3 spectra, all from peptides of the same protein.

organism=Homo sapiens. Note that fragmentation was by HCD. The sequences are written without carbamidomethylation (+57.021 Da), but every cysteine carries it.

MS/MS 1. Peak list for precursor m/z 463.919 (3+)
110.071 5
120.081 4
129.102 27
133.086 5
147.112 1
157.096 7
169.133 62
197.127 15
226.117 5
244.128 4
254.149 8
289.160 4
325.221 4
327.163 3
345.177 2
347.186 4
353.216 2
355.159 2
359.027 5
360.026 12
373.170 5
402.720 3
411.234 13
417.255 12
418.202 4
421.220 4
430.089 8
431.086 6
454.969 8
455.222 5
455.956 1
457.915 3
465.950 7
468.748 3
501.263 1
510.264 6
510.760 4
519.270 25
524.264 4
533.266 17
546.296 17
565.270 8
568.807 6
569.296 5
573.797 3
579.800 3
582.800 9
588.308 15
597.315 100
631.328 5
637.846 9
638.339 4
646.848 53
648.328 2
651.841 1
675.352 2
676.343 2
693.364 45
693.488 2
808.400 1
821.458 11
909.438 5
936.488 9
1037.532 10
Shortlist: {"PVGVTDKFENRK": "99%"}
Interpreted peaks:
120.081: F immonium
129.102: y1-18
147.112: y1
157.096: internal VG
169.133: a2
197.127: b2
244.128: internal DK
254.149: b3
325.221: a4
327.163: internal TDK-18
345.177: internal TDK
347.186: y5^2
353.216: b4
373.170: internal GVTD
402.720: y6-17^2
411.234: y6^2
417.255: y3
457.915: precursor-18^3
468.748: y7^2
510.264: y8-18^2
510.760: y8-17^2
519.270: y8^2
546.296: y4
568.807: y9^2
569.296: b6
588.308: y10-18^2
597.315: y10^2
637.846: y11-18^2
638.339: y11-17^2
646.848: y11^2
675.352: y5-18
676.343: y5-17
693.364: y5
821.458: y6
936.488: y7
1037.532: y8

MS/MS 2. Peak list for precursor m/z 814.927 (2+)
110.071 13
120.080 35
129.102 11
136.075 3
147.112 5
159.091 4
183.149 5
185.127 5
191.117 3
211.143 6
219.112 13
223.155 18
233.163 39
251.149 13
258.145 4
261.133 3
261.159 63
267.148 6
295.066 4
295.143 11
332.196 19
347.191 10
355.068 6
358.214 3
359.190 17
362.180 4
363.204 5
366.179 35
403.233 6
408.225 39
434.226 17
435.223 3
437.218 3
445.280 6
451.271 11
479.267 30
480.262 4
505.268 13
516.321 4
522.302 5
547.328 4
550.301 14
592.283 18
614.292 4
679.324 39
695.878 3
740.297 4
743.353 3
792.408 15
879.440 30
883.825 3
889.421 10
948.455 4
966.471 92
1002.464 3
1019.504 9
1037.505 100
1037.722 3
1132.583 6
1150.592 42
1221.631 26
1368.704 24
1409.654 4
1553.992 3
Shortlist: {"IFFALASSLSSASAEK": "99%"}
Interpreted peaks:
120.080: F immonium
129.102: y1-18
147.112: y1
185.127: internal AL
191.117: internal FA-28
219.112: internal FA
233.163: a2
258.145: y2-18
261.159: b2
267.148: internal FF-28
295.143: internal FF
332.196: internal FAL
347.191: y3
359.190: internal LASS
366.179: internal FFA
403.233: internal FALA
408.225: b3
434.226: y4
451.271: a4
479.267: b4
505.268: y5
592.283: y6
679.324: y7
792.408: y8
879.440: y9
948.455: y10-18
966.471: y10
1019.504: y11-18
1037.505: y11
1132.583: y12-18
1150.592: y12
1221.631: y13
1368.704: y14

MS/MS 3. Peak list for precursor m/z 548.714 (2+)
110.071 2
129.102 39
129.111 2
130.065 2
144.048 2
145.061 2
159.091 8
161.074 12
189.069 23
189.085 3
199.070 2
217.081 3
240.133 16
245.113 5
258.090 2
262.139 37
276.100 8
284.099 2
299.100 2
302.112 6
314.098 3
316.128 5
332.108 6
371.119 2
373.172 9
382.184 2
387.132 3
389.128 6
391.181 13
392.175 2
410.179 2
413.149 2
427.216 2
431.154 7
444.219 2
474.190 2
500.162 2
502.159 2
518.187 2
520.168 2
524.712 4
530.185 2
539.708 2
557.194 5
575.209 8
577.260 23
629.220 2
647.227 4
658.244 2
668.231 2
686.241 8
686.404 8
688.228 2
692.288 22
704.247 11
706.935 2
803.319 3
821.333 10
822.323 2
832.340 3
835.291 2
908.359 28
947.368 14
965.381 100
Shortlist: {"MGSEDWEKD": "99%"}
Interpreted peaks:
145.061: internal GS
159.091: W immonium
161.074: a2
189.069: b2
189.085: internal SE-28
199.070: internal SE-18
217.081: internal SE
245.113: y2-17
258.090: b3-18
262.139: y2
276.100: b3
302.112: internal DW
314.098: internal SED-18
316.128: internal WE
332.108: internal SED
373.172: y3-18
387.132: b4-18
389.128: internal GSED
391.181: y3
431.154: internal EDW
444.219: internal WEK
474.190: y8-18^2
502.159: b5-18
518.187: internal SEDW
520.168: b5
539.708: precursor-18^2
577.260: y4
692.288: y5
803.319: y6-18
821.333: y6
835.291: b7
908.359: y7
947.368: y8-18
965.381: y8

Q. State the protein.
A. Interleukin-37 (IL37, Q9NZH6).

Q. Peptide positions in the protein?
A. MGSEDWEKD (12-20), IFFALASSLSSASAEK (90-105), PVGVTDKFENRK (186-197).

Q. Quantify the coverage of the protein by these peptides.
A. Out of 218 residues, 37; that is 17%.